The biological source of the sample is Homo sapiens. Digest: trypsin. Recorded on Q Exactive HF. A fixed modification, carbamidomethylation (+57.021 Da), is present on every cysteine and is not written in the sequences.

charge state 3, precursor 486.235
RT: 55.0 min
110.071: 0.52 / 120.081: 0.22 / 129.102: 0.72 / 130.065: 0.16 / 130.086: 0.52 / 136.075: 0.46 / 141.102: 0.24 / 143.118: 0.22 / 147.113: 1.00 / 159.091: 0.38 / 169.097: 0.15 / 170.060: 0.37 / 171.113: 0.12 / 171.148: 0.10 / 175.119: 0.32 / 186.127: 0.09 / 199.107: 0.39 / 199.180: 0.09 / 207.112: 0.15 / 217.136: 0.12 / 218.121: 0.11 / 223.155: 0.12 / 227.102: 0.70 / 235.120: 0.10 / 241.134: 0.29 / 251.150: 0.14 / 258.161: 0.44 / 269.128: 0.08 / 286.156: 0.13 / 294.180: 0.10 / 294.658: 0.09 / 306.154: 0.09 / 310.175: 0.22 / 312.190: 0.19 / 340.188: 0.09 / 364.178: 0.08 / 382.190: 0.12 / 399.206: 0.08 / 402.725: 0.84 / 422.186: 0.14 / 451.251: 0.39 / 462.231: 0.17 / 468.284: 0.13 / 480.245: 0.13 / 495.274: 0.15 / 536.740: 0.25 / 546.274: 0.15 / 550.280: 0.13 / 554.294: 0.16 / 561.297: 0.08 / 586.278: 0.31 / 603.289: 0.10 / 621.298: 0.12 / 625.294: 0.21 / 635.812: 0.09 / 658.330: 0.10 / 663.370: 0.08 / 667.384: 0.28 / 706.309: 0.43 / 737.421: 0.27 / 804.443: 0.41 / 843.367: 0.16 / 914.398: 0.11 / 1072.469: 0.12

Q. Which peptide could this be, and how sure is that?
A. WVVSAAHCFSHR
Chance of being right: 0.99
Alternatives: none

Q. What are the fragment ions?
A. 110.071 [imm. H]; 120.081 [imm. F]; 159.091 [imm. W]; 175.119 [y1]; 258.161 [a2]; 286.156 [b2]; 382.190 [y3-NH3]; 399.206 [y3]; 422.186 [y6(2+)]; 536.740 [y9(2+)]; 546.274 [y4]; 586.278 [y10(2+)]; 635.812 [y11(2+)]; 706.309 [y5]; 843.367 [y6]; 914.398 [y7]; 1072.469 [y9]

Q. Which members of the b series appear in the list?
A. b2.

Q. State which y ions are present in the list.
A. y1, y3, y4, y5, y6, y7, y9, y10 and y11.